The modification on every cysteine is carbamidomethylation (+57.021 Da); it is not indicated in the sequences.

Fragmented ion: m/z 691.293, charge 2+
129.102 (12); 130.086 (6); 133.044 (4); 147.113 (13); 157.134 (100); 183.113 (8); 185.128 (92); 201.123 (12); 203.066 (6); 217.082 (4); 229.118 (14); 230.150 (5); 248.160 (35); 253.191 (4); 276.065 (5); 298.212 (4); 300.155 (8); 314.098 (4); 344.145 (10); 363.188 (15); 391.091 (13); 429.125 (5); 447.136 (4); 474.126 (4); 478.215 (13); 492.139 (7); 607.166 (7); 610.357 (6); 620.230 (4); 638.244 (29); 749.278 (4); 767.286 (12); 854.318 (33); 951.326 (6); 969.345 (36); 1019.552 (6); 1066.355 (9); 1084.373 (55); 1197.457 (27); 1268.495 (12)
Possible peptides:
  LALDDSECDDTK (confidence 0.99)
Monoisotopic mass: 1380.5715 Da
Explained intensity: 92%
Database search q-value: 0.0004
Measured neutral mass: 1380.571 Da
Ion assignments:
157.134	a2
185.128	b2
1084.373	y9
969.345	y8
248.160	y2
854.318	y7
638.244	y5
1197.457	y10
363.188	y3
229.118	int(LD)
391.091	int(CDD)
478.215	y4
147.113	y1
201.123	int(LD-CO)
767.286	y6
129.102	y1-H2O
1268.495	y11
344.145	int(LDD)
1066.355	y9-H2O
300.155	int(ALD)
492.139	int(DSEC)
130.086	y1-NH3
203.066	int(DS)
276.065	int(CD)
230.150	y2-H2O
217.082	int(SE)
749.278	y6-H2O
133.044	imm. C(cam)
447.136	int(DDSE)
620.230	y5-H2O
298.212	b3

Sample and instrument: The study covers Spodoptera frugiperda and Trichoplusia ni. Sample details: strain: Sf21; material: cells; extract: tryptic peptides, high pH reversed-phase prefractionated; method: MaxQuant Andromeda peak list, HCD FTMS. Digestion of the proteins employed trypsin. Peaks come from MaxQuant's processed lists, in which most multiply charged fragments are given as 1+.